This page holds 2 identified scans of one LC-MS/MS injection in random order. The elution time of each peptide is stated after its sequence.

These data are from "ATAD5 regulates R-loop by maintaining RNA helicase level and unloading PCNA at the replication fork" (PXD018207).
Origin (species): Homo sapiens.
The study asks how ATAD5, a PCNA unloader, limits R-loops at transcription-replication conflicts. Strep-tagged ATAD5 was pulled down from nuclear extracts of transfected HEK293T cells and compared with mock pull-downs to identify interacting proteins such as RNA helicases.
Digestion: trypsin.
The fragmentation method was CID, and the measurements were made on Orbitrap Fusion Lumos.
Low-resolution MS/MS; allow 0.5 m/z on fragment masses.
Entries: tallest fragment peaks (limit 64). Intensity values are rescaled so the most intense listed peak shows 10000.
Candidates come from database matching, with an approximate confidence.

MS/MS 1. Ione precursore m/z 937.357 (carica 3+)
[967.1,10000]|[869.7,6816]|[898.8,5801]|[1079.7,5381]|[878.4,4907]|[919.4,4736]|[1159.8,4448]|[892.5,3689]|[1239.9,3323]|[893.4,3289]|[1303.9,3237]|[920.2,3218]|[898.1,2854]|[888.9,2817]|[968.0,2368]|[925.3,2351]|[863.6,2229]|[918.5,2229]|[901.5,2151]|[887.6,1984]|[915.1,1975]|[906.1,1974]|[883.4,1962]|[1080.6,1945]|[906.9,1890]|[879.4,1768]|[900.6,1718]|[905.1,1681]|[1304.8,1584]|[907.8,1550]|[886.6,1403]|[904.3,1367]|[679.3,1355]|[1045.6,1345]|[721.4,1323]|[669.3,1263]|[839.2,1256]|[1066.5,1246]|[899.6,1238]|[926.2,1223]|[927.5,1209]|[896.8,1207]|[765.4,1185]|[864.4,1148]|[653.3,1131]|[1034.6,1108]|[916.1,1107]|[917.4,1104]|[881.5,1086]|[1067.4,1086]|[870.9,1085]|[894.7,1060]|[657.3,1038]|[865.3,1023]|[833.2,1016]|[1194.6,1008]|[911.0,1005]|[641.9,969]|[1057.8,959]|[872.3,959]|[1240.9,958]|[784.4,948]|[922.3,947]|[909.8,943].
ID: TTC(cam)C(cam)RPSC(cam)C(cam)VSSC(cam)C(cam)RPQC(cam)C(cam)QSV, almost certain
Peak assignments:
[967.1,10000] b15++|[869.7,6816] b20+++|[898.8,5801] none|[1079.7,5381] b17++|[878.4,4907] y7|[919.4,4736] none|[1159.8,4448] b18++|[892.5,3689] none|[1239.9,3323] none|[893.4,3289] none|[1303.9,3237] b20++|[920.2,3218] none|[898.1,2854] none|[888.9,2817] b14++|[968.0,2368] none|[925.3,2351] none|[863.6,2229] none|[918.5,2229] none|[901.5,2151] none|[887.6,1984] none|[915.1,1975] none|[906.1,1974] none|[883.4,1962] none|[1080.6,1945] none|[906.9,1890] none|[879.4,1768] y7 isotope|[900.6,1718] none|[905.1,1681] none|[1304.8,1584] none|[907.8,1550] none|[886.6,1403] none|[904.3,1367] none|[679.3,1355] b5|[1045.6,1345] none|[721.4,1323] y11++|[669.3,1263] none|[839.2,1256] none|[1066.5,1246] y17++|[899.6,1238] none|[926.2,1223] none|[927.5,1209] none|[896.8,1207] none|[765.4,1185] none|[864.4,1148] none|[653.3,1131] y5|[1034.6,1108] y8|[916.1,1107] none|[917.4,1104] none|[881.5,1086] none|[1067.4,1086] none|[870.9,1085] none|[894.7,1060] y14++|[657.3,1038] none|[865.3,1023] none|[833.2,1016] none|[1194.6,1008] y9|[911.0,1005] none|[641.9,969] b10++|[1057.8,959] none|[872.3,959] none|[1240.9,958] none|[784.4,948] none|[922.3,947] none|[909.8,943] none.
RT: 20.9 min

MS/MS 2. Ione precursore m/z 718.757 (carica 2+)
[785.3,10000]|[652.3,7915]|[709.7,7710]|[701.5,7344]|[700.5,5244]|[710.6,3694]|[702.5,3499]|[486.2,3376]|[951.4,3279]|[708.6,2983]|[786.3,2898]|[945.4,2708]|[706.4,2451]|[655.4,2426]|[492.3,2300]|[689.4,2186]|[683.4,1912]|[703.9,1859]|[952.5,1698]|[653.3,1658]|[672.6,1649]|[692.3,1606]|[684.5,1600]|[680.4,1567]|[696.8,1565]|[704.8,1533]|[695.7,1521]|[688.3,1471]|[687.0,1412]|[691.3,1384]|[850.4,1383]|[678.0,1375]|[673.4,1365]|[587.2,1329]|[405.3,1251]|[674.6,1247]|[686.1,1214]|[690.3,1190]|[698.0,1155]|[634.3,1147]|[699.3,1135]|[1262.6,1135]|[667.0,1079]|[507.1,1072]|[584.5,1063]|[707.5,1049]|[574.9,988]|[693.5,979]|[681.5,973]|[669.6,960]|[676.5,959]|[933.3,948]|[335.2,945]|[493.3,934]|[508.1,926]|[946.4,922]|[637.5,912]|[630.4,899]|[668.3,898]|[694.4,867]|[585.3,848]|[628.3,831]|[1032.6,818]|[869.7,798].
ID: C(cam)PFSC(cam)PTTC(triox)C(cam)R, highly likely
Peak assignments:
[785.3,10000] y6|[652.3,7915] b5|[709.7,7710] precursor-H2O++|[701.5,7344] none|[700.5,5244] none|[710.6,3694] none|[702.5,3499] none|[486.2,3376] y3|[951.4,3279] b8|[708.6,2983] none|[786.3,2898] y6 isotope|[945.4,2708] y7|[706.4,2451] none|[655.4,2426] none|[492.3,2300] b4|[689.4,2186] none|[683.4,1912] none|[703.9,1859] none|[952.5,1698] b8 isotope|[653.3,1658] b5 isotope|[672.6,1649] none|[692.3,1606] none|[684.5,1600] none|[680.4,1567] none|[696.8,1565] none|[704.8,1533] none|[695.7,1521] none|[688.3,1471] y5|[687.0,1412] none|[691.3,1384] none|[850.4,1383] b7|[678.0,1375] none|[673.4,1365] none|[587.2,1329] y4|[405.3,1251] b3|[674.6,1247] none|[686.1,1214] none|[690.3,1190] none|[698.0,1155] none|[634.3,1147] b5-H2O|[699.3,1135] none|[1262.6,1135] none|[667.0,1079] none|[507.1,1072] none|[584.5,1063] none|[707.5,1049] none|[574.9,988] none|[693.5,979] none|[681.5,973] none|[669.6,960] none|[676.5,959] none|[933.3,948] b8-H2O|[335.2,945] y2|[493.3,934] b4 isotope|[508.1,926] none|[946.4,922] y7 isotope|[637.5,912] none|[630.4,899] none|[668.3,898] none|[694.4,867] none|[585.3,848] none|[628.3,831] none|[1032.6,818] y8|[869.7,798] none.
RT: 26.5 min